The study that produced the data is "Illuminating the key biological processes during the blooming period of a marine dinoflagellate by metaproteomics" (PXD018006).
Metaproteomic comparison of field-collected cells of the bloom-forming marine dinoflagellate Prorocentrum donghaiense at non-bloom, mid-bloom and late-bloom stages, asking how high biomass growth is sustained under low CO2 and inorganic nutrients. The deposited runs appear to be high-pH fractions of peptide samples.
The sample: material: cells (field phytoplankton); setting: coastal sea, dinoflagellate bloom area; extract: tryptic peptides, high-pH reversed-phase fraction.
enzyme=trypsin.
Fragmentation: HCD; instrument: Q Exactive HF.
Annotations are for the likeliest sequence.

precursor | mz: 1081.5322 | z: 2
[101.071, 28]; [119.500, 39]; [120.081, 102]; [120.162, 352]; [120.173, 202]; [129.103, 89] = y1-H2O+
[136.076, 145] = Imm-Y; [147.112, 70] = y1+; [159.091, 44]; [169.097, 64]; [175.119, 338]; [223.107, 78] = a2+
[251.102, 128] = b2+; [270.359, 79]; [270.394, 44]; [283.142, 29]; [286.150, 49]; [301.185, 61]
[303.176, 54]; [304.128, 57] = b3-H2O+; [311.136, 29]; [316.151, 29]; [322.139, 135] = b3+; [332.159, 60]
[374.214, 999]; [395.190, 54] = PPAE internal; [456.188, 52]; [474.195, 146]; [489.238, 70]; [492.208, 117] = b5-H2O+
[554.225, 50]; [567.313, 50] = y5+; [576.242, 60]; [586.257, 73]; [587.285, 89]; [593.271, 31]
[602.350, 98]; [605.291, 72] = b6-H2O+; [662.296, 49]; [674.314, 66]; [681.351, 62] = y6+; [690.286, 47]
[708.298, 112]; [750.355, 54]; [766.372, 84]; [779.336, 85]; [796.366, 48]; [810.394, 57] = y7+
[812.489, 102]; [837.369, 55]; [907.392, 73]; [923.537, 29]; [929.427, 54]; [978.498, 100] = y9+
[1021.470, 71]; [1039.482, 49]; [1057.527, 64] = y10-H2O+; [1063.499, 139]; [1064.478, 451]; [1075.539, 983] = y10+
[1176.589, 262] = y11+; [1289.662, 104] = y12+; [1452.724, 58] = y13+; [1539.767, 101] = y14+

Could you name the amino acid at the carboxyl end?
K, lysine.

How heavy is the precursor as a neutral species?
Take the m/z, subtract 1.00728, multiply what remains by 2, and you get 2161.050 Da.

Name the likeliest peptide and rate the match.
SYASTISYLTPPAENSGLYK (very high, 99%)

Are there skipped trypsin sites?
No missed sites.

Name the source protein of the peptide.
CobN/magnesium chelatase domain-containing protein (PCOR1329_LOCUS32037, A0ABN9SRV9, Prorocentrum cordatum), residues 347 to 366.

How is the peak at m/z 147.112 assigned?
m/z 147.112 is labelled y1+, which refers to the last residue (K), charge 1+.